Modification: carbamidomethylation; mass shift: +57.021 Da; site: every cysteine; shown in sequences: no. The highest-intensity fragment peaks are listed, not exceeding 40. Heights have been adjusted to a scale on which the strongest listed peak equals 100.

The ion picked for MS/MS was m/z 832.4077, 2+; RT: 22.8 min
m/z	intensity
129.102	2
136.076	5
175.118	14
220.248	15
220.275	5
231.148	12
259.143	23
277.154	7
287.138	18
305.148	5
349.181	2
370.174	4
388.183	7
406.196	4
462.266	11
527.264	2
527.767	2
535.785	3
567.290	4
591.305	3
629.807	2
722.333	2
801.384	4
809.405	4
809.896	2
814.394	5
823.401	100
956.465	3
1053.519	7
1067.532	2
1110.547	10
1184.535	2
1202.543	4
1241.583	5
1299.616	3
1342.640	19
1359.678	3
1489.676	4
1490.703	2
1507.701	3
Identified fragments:
175.118,y(1)
349.181,y(3)
462.266,y(4)
591.305,y(5)
535.785,y(9)^2+
629.807,y(11)^2+
1359.678,y(12)
305.148,b(2)
406.196,b(3)
1202.543,b(10)
1489.676,b(13)
956.465,y(8)-17
1053.519,y(9)-17
527.264,y(9)-17^2+
1110.547,y(10)-17
1241.583,y(11)-17
1342.640,y(12)-17
287.138,b(2)-18
388.183,b(3)-18
1184.535,b(10)-18
277.154,a(2)
823.401,p-18^2+
136.076,imm. Y
527.767,y(9)-17^2+ isotope
Best match: (ac)-VYTMGPPREELSSR
Confidence: 0.85
Modifications: acetylation on the N-terminus
Elemental formula: C71H114N20O24S
Precursor mass error: -1.6 ppm
Explained intensity: 73%
Backbone bonds with an ion: 7 of 13

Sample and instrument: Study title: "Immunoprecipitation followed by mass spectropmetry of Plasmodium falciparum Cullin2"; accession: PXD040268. organism=Plasmodium falciparum 3D7. Sample conditions: material: asexual blood-stage parasites (saponin-isolated); extract: anti-HA immunoprecipitate. Protease: trypsin. The fragmentation method was HCD, and the measurements were made on Q Exactive HF.